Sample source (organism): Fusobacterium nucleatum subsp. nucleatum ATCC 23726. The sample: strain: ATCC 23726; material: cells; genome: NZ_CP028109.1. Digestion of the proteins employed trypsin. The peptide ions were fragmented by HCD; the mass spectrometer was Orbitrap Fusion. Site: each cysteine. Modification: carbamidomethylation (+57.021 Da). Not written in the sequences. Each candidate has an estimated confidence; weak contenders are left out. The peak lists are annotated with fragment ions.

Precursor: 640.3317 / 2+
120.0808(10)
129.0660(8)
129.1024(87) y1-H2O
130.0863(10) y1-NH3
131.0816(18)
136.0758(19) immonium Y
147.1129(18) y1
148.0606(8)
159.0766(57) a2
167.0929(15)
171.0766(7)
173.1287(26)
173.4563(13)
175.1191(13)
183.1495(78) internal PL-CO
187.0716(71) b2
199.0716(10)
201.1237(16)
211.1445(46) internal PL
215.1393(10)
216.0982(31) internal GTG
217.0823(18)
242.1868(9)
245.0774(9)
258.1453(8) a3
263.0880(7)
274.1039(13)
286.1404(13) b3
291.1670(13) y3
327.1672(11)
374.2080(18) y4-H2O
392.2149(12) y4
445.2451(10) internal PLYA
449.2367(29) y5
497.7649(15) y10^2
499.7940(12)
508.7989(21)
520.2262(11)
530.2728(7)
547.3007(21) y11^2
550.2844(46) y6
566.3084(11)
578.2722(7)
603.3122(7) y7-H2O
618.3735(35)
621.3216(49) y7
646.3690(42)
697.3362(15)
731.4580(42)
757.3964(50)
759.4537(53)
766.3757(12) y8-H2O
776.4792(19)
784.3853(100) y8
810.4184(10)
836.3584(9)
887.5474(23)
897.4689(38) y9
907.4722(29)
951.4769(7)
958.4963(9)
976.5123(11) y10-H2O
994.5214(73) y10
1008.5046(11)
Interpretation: DAVPLYATGTGSK
Est. probability: 99%
PTMs: none | Theoretical neutral mass: 1278.6456 Da | Matched intensity: 58% | Bond coverage: 10 of 12 | Neutral mass: 1278.649 Da